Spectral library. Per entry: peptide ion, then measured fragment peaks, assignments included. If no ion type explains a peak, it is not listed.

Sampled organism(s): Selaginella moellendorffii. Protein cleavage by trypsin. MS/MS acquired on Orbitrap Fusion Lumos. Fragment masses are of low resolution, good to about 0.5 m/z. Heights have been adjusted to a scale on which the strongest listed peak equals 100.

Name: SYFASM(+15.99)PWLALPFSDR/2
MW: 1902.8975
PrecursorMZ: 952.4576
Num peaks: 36
601.6 4 y10^2
603.5 3 y5-18
621.6 85 y5
622.5 27 y5 M+1
685.5 16 b6-18
703.5 10 b6
704.5 3 b6 M+1
734.7 30 y6
735.7 13 y6 M+1
805.7 31 y7
806.7 14 y7 M+1
918.8 13 y8
919.8 6 y8 M+1
968.7 3 b8-18
1081.8 9 b9-18
1082.8 5 b9-18 M+1
1099.8 10 b9
1100.8 9 b9 M+1
1104.9 4 y9
1152.8 10 b10-18
1153.8 7 b10-18 M+1
1170.8 14 b10
1171.8 12 b10 M+1
1202.0 100 y10
1202.9 75 y10 M+1
1265.9 21 b11-18
1266.9 17 b11-18 M+1
1283.9 35 b11
1284.9 31 b11 M+1
1349.0 7 y11
1350.0 6 y11 M+1
1436.0 9 y12
1437.0 7 y12 M+1
1507.0 3 y13
1510.0 6 b13-18
1511.0 3 b13-18 M+1
Probability correct: 99%